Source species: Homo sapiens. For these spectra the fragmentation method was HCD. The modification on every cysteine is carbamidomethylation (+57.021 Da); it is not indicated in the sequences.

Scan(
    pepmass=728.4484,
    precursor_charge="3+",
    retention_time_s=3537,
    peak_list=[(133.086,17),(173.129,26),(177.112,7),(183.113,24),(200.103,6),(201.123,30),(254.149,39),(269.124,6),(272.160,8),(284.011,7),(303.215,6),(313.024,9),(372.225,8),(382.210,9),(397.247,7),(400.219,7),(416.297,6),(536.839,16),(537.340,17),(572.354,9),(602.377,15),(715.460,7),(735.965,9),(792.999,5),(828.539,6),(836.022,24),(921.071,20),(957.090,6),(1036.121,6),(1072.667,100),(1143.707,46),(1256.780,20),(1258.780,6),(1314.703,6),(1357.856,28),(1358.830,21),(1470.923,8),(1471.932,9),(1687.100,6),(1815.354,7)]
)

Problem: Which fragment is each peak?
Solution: 303.215 y2, 416.297 y3, 602.377 y4, 715.460 y5, 828.539 y6, 1072.667 y8, 536.839 y8++, 1143.707 y9, 572.354 y9++, 1256.780 y10, 1357.856 y11, 1470.923 y12, 735.965 y12++, 836.022 y14++, 921.071 y16++, 201.123 b2, 272.160 b3, 400.219 b5, 183.113 b2-H2O, 254.149 b3-H2O, 382.210 b5-H2O, 173.129 a2, 372.225 a5, 200.103 int. AAG, 537.340 y8++ isotope, 1471.932 y12 isotope

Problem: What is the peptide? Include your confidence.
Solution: LSAAGLSLLTLAPFLLWLRK (prob. 99%)

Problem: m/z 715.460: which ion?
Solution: m/z 715.460 represents y5, namely the last 5 residues (LWLRK), charge 1+.